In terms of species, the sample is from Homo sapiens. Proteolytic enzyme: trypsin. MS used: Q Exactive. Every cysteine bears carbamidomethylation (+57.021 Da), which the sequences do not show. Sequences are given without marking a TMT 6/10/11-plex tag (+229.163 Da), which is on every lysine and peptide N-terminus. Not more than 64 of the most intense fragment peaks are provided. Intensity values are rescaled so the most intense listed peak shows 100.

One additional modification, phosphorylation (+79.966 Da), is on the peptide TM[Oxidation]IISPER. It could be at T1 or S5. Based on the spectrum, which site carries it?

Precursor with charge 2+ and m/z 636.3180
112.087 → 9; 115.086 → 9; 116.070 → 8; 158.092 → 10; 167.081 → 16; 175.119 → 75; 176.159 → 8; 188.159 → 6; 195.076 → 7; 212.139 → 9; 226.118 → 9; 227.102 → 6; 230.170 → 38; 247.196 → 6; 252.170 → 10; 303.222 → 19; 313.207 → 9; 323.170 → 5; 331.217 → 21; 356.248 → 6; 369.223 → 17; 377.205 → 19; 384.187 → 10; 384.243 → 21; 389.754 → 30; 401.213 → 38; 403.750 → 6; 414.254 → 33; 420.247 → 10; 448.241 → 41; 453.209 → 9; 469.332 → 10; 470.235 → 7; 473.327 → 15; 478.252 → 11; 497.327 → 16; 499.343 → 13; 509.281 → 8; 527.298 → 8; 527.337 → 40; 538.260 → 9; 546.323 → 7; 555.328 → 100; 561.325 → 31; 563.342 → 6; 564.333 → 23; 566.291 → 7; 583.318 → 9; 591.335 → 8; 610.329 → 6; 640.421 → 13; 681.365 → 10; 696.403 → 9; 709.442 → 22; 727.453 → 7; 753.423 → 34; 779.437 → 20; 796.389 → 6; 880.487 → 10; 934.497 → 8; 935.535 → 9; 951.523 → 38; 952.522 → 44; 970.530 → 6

TM[Oxidation]IIS[Phospho]PER, with S5 as the site. S5 fits b1+ at 331.217, b2+ at 478.252 and b3+ at 591.335; the alternative, T1, fails to.

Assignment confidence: 0.99
Peak labels: y1+ +R = 175.119 | y3+ +PE = 401.213 | b1+ +T = 331.217 | b2+ +M[Oxidation] = 478.252 | b3+ +I = 591.335 | y1-NH3+ = 158.092 | y3-NH3+ = 384.187 | y4-H3PO4+ = 470.235 | y5-H3PO4+ = 583.318 | y6-H3PO4+ = 696.403 | b2-CH4SO+ = 414.254 | b3-CH4SO+ = 527.337 | b4-CH4SO+ = 640.421 | a1+ = 303.222 | a3+ = 563.342 | immonium R-NH3 = 112.087 | intact tag = 230.170